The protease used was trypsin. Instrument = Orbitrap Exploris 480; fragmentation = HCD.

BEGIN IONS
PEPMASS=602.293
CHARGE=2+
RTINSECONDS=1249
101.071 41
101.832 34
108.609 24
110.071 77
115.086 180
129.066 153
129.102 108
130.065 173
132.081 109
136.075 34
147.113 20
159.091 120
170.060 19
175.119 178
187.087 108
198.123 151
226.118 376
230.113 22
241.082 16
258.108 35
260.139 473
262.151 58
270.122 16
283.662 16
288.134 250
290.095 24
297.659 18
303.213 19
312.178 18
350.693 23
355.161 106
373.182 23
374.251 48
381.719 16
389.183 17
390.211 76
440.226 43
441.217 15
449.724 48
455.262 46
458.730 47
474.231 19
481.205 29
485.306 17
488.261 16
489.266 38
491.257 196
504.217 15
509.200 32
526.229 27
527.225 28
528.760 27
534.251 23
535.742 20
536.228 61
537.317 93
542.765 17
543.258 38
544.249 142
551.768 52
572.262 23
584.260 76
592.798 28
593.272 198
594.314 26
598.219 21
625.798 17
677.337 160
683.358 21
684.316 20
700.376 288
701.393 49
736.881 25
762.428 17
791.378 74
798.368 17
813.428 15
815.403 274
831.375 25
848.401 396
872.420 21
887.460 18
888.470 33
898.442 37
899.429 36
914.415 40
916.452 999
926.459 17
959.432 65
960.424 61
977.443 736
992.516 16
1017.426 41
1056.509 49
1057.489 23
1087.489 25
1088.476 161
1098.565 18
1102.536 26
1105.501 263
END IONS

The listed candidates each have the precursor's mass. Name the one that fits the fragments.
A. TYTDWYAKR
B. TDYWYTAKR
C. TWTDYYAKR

Option C. The number of matched b and y ions is 6 for A, 5 for B and 13 for C.

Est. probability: 99%
Interpreted peaks: y1 = 175.119 | y2 = 303.213 | y3 = 374.251 | y4 = 537.317 | y5 = 700.376 | y5 2+ = 350.693 | y6 = 815.403 | y7 = 916.452 | y7 2+ = 458.730 | y8 = 1102.536 | y8 2+ = 551.768 | b2 = 288.134 | b3 = 389.183 | y5-NH3 = 683.358 | y6-NH3 = 798.368 | y7-H2O = 898.442 | y7-NH3 = 899.429 | y7-H2O 2+ = 449.724 | y8-H2O 2+ = 542.765 | y8-NH3 2+ = 543.258 | b2-H2O = 270.122 | a2 = 260.139 | imm(Y) = 136.075 | imm(W) = 159.091